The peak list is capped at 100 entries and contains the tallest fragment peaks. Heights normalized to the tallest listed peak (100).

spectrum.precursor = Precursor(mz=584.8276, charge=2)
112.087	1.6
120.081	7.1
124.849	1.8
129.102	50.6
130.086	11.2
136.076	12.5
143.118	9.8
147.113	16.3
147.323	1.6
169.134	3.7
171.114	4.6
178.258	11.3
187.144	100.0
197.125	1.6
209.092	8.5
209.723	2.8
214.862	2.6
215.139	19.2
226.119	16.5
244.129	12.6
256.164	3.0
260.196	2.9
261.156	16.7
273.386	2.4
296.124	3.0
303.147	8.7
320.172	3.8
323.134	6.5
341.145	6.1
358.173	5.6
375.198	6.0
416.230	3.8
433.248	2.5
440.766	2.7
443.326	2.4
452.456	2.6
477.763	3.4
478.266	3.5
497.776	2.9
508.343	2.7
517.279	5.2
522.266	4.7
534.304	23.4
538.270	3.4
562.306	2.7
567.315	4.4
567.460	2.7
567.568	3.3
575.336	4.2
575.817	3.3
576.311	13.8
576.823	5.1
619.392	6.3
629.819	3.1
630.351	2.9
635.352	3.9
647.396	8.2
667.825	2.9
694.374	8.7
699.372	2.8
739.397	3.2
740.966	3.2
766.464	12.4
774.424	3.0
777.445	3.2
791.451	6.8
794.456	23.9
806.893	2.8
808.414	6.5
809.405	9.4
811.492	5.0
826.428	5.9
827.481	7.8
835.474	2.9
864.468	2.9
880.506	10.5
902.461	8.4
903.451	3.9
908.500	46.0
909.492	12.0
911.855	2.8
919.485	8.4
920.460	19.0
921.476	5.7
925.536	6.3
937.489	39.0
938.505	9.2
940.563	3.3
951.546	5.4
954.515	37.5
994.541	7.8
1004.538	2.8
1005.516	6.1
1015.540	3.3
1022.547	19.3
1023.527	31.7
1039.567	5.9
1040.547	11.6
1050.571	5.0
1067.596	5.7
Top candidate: TLYRIFNNK
Match confidence: 99%
Modified residues: none | Chemical formula: C54H85N15O14 | Calculated mass: 1167.6400 Da | Mass error: +0.5 ppm | Matched intensity: 59% | Backbone bonds with an ion: 8 of 8 | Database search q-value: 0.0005 | From protein: Exosome complex component RRP42 (EXOSC7, Q15024) | Protein positions: 108-116 | Measured neutral mass: 1167.641 Da | Order not fixed by the main ion series: none
Fragment matches: 112.09 imm. R-NH3; 120.08 imm. F; 129.10 y1-H2O+; 130.09 y1-NH3+; 136.08 imm. Y; 147.11 y1+; 187.14 a2+; 197.13 b2-H2O+; 215.14 b2+; 244.13 y2-NH3+; 261.16 y2+; 320.17 YR internal; 358.17 y3-NH3+; 375.20 y3+; 477.76 y7++; 478.27 y7++ 13C; 517.28 b4-NH3+; 522.27 y4+; 534.30 b4+; 575.82 parent-H2O++; 576.31 parent-NH3++; 635.35 y5+; 766.46 a6+; 774.42 y6-NH3+; 791.45 y6+; 794.46 b6+; 880.51 a7+; 908.50 b7+; 937.49 y7-NH3+; 954.52 y7+; 1004.54 b8-H2O+; 1005.52 b8-NH3+; 1022.55 b8+; 1050.57 y8-NH3+; 1067.60 y8+

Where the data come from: Organism: Homo sapiens. Experimental condition: clinical group: acute myeloid leukemia; extract: HLA-bound peptides (immunoprecipitation). Data were acquired on peptides that had not been treated with a protease. Tandem mass spectra were obtained by HCD.